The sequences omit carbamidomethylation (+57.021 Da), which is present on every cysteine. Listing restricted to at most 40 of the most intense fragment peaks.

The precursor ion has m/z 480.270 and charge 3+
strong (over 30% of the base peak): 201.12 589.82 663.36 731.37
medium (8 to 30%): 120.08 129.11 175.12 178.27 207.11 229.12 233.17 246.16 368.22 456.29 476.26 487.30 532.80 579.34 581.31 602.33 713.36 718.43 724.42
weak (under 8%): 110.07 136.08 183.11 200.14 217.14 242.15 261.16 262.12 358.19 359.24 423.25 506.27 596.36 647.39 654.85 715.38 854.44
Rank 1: IFNLTDRPGHLR
Probability: 0.99
Formula: C64H103N21O17
Calculated monoisotopic mass: 1437.7841 Da
Cleavages seen: 7 of 11
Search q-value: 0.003
From protein: Beta-xylosidase protein (xynA, Q2K7F6)
Organism: Rhizobium etli
Measured neutral mass: 1437.788 Da
Residues the ladder does not order: T5-D6, P8-L11
Ions assigned: 110.07 (H immonium) | 120.08 (F immonium) | 175.12 (y1) | 233.17 (a2) | 261.16 (b2) | 262.12 (internal FN) | 368.22 (y6 2+) | 476.26 (y8 2+) | 532.80 (y9 2+) | 579.34 (y5) | 581.31 (y10-NH3 2+) | 589.82 (y10 2+) | 654.85 (y11-NH3 2+) | 663.36 (y11 2+)

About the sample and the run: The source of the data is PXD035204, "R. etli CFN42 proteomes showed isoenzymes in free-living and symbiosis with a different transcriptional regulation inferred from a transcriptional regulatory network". This sample is of Rhizobium etli CFN 42 origin. The sample: strain: CFN42; material: free-living cells; setting: free-living culture; time: 6 h growth; medium: minimal medium with ammonium chloride and succinate. Digestion protease: trypsin. Run on LTQ, fragmented with HCD.